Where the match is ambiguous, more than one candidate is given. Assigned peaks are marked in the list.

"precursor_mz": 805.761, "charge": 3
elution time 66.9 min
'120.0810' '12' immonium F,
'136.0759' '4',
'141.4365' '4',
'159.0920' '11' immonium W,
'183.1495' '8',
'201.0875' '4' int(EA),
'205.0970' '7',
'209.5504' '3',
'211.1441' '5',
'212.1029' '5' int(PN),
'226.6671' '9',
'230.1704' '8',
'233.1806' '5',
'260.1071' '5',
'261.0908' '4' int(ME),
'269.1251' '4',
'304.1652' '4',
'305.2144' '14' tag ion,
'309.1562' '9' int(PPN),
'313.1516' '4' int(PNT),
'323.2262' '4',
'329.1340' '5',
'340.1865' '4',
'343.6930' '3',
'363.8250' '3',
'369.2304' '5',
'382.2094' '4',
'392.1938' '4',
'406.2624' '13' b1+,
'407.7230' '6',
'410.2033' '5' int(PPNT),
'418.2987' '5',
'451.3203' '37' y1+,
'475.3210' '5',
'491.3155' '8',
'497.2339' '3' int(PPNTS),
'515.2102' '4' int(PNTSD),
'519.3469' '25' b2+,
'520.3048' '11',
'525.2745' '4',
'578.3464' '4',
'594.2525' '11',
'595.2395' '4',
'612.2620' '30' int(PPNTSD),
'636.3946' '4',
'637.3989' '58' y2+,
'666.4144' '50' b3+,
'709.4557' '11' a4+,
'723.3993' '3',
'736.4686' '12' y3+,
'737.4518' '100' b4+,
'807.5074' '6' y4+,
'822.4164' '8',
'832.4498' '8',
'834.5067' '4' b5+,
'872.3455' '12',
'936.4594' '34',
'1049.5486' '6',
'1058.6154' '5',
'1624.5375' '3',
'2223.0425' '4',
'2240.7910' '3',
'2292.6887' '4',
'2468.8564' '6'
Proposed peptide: (+304.21)-TIFAPPNTSDMEAVWK(+304.21) 0.99
Formula: C98[13C]14H173N21[15N]4O31S; Monoisotopic mass: 2414.2801 Da; Share of listed intensity explained: 62%; Bonds covered: 9 of 15; Protein: Vesicle-associated membrane protein-associated protein A (VAPA, Q9P0L0); Residues: 99-114; Species: Homo sapiens; Neutral mass: 2414.261 Da; Peptide ends: one end was not made by the enzyme

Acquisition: organism=Homo sapiens. Protease: trypsin. Setup: Orbitrap Exploris 480, HCD.